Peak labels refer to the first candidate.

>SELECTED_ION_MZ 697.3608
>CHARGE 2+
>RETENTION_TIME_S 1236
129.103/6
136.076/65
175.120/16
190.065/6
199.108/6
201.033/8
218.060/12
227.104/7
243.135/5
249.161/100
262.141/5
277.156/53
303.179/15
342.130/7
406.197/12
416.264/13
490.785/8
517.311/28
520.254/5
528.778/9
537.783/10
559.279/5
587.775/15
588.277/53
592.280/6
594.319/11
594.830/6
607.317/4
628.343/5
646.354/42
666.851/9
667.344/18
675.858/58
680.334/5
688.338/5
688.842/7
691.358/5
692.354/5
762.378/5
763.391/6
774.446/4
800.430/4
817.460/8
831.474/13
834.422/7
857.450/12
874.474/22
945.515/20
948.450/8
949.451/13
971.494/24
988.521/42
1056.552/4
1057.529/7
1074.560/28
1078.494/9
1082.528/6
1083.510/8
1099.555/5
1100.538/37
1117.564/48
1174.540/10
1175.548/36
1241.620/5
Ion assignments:
mz,ion
175.12,y1
303.18,y2
416.26,y3
517.31,y4
646.35,y5
817.46,y6
874.47,y7
988.52,y8
1117.56,y9
277.16,b2
406.20,b3
628.34,y5-H2O
800.43,y6-NH3
857.45,y7-NH3
971.49,y8-NH3
1099.56,y9-H2O
1100.54,y9-NH3
607.32,y10-NH3++
249.16,a2
688.84,precursor-NH3++
243.14,internal LE
136.08,imm. Y
Best match: YLENGK(carb)ETLQR
Confidence in the match: fairly high
Calculated monoisotopic mass: 1392.6997 Da; Intensity explained: 54%; Backbone bonds with an ion: 9 of 10; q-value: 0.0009; Measured neutral mass: 1392.707 Da; Stretches of unproven order: Y1-L2

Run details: The biological source of the sample is Homo sapiens. Sample conditions: material: colon biopsy tissue; clinical group: severe ulcerative colitis; treatment: none (no infliximab history). Digestion protease: trypsin. Fragment spectra were generated by HCD and measured on Orbitrap Exploris 480.